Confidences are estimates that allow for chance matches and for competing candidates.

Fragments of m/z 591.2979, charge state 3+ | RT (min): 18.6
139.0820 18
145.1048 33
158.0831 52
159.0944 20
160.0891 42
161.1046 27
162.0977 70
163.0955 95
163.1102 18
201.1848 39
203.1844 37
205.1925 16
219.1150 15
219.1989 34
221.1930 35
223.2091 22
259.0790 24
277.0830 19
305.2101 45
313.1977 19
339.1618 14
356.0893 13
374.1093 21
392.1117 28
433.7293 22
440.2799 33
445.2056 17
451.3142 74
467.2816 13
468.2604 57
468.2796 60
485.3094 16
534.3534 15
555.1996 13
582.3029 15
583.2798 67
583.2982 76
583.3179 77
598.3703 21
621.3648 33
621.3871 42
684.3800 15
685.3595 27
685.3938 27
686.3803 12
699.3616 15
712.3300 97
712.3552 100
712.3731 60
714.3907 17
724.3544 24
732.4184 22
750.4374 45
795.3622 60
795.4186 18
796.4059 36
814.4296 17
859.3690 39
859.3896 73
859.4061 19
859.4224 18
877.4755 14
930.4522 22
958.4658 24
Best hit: (+304.21)-YDEM(+15.99)VESM(+15.99)K(+304.21)
Match confidence: probable, 90%
Error: +5.0 ppm
Matched intensity: 27%
Bonds covered: 8 of 8
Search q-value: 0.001
Organism: Felis catus
Measured neutral mass: 1770.872 Da
Residues the ladder does not order: none
Peak assignments:
139.0820 18 ?
145.1048 33 ?
158.0831 52 ?
159.0944 20 ?
160.0891 42 ?
161.1046 27 ?
162.0977 70 ?
163.0955 95 ?
163.1102 18 ?
201.1848 39 ?
203.1844 37 ?
205.1925 16 ?
219.1150 15 ?
219.1989 34 ?
221.1930 35 ?
223.2091 22 ?
259.0790 24 ?
277.0830 19 ?
305.2101 45 ?
313.1977 19 ?
339.1618 14 ?
356.0893 13 ?
374.1093 21 ?
392.1117 28 ?
433.7293 22 ?
440.2799 33 a1
445.2056 17 ?
451.3142 74 y1
467.2816 13 ?
468.2604 57 ?
468.2796 60 b1
485.3094 16 ?
534.3534 15 ?
555.1996 13 ?
582.3029 15 ?
583.2798 67 ?
583.2982 76 b2
583.3179 77 ?
598.3703 21 y2
621.3648 33 ?
621.3871 42 ?
684.3800 15 ?
685.3595 27 ?
685.3938 27 y3
686.3803 12 ?
699.3616 15 ?
712.3300 97 ?
712.3552 100 b3
712.3731 60 ?
714.3907 17 ?
724.3544 24 ?
732.4184 22 ?
750.4374 45 y4-CH4SO
795.3622 60 ?
795.4186 18 ?
796.4059 36 y4-H2O
814.4296 17 y4
859.3690 39 ?
859.3896 73 b4
859.4061 19 ?
859.4224 18 ?
877.4755 14 ?
930.4522 22 ?
958.4658 24 b5

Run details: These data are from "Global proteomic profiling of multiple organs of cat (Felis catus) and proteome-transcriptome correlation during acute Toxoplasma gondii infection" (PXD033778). Sample organism: Felis catus. The sample: time: 7 days post-infection. Peptides were generated by digestion with trypsin. Acquisition was done on TripleTOF 5600.